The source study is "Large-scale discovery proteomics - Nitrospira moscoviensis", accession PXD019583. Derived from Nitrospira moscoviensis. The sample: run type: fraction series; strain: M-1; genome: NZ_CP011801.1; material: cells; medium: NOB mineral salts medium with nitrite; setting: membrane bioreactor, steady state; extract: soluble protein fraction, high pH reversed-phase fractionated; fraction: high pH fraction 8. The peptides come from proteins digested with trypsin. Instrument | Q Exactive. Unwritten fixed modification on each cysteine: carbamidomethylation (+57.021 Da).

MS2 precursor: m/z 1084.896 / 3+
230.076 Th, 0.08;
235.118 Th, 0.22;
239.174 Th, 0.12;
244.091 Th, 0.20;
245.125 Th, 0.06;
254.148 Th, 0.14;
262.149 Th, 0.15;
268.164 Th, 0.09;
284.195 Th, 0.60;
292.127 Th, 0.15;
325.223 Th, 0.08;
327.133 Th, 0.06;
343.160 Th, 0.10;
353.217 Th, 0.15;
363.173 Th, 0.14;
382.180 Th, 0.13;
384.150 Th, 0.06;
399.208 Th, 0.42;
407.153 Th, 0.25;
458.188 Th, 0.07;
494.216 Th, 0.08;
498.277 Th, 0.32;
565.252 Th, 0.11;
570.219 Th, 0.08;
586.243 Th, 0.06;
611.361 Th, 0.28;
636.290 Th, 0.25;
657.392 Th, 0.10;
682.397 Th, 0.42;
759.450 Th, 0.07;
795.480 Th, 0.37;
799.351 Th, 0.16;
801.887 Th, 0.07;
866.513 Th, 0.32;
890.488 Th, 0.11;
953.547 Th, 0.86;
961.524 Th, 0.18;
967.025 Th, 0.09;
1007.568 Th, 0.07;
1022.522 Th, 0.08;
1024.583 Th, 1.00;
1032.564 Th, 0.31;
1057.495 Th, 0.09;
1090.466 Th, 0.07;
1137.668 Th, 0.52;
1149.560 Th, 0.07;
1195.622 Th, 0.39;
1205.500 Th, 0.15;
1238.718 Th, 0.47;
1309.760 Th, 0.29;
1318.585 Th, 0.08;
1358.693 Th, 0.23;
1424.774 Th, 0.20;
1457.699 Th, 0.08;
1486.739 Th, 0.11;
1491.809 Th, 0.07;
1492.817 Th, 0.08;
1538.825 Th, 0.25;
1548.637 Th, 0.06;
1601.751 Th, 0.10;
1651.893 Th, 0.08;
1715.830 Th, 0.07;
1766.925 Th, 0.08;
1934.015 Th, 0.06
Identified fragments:
y2+ 262.15
y3+ 399.21
y4+ 498.28
y5+ 611.36
y6+ 682.40
y7+ 795.48
y8+ 866.51
y9+ 953.55
y10+ 1024.58
y11+ 1137.67
y12+ 1238.72
y13+ 1309.76
y14+ 1424.77
y15+ 1538.83
y16+ 1651.89
y17+ 1766.93
b3+ 284.20
b7+ 759.45
b8+ 890.49
b9+ 961.52
b10+ 1032.56
b11+ 1195.62
b12+ 1358.69
b13+ 1486.74
b14+ 1601.75
y2-NH3+ 245.13
y3-NH3+ 382.18
y10-NH3+ 1007.57
internal-ND 230.08
internal-PH 235.12
internal-QD 244.09
internal-YQ 292.13
internal-YY 327.13
internal-DLN 343.16
internal-PHQ 363.17
internal-YQD 407.15
internal-DLND 458.19
internal-PHQM 494.22
internal-PHQMA 565.25
internal-YYQD 570.22
internal-PHQMAA 636.29
Plausible peptides:
- GLLLPHQMAAYYQDLNDATLASALALVHSR - 0.99
Chemical formula: C145H230N40O43S
Theoretical neutral mass: 3251.6761 Da
Intensity explained: 83%
Backbone bonds with an ion: 23 of 29
Species: Nitrospira moscoviensis
Observed mass: 3251.666 Da